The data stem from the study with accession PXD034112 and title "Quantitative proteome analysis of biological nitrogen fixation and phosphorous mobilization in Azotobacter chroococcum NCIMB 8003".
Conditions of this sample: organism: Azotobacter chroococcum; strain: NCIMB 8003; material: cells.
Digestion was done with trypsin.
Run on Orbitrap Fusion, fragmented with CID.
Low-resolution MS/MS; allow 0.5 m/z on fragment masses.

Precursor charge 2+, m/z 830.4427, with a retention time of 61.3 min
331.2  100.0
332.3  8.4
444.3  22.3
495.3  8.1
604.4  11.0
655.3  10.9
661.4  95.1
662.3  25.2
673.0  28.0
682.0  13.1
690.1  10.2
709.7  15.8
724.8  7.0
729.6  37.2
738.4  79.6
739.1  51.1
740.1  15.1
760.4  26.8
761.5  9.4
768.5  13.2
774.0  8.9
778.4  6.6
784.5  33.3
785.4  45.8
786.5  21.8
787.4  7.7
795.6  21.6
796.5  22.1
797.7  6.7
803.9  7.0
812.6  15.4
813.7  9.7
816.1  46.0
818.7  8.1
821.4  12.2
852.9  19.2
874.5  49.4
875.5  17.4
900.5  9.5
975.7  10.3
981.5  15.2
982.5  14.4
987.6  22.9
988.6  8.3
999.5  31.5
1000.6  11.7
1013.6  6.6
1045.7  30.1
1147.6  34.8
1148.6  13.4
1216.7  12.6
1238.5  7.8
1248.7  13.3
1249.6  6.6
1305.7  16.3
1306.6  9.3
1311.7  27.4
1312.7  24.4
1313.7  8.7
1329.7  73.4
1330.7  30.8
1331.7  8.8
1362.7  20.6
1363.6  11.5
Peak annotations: 331.2 y(3), 444.3 y(4), 495.3 b(6)-H2O, 604.4 y(5), 655.3 b(7)-H2O, 661.4 y(6), 662.3 y(6) isotope, 682.0 y(13) 2+, 738.4 y(14) 2+, 760.4 y(7), 761.5 y(7) isotope, 768.5 b(8)-H2O, 774.0 y(15) 2+, 821.4 prec-H2O 2+, 874.5 y(8), 875.5 y(8) isotope, 900.5 b(9), 981.5 b(10)-H2O, 987.6 y(9), 988.6 y(9) isotope, 999.5 b(10), 1000.6 b(10) isotope, 1147.6 y(10), 1148.6 y(10) isotope, 1216.7 b(12), 1248.7 y(11), 1249.6 y(11) isotope, 1305.7 y(12), 1306.6 y(12) isotope, 1311.7 b(13)-H2O, 1329.7 b(13), 1330.7 b(13) isotope, 1362.7 y(13), 1363.6 y(13) isotope
Possible identities: {"LALGGTC[Carbamidomethyl]LNVGC[Carbamidomethyl]IPSK": "75%", "IALGGTC[Carbamidomethyl]LNVGC[Carbamidomethyl]IPSK": "20%"}
The I/L forms fit the peaks equally well.
Neutral mass: 1658.871 Da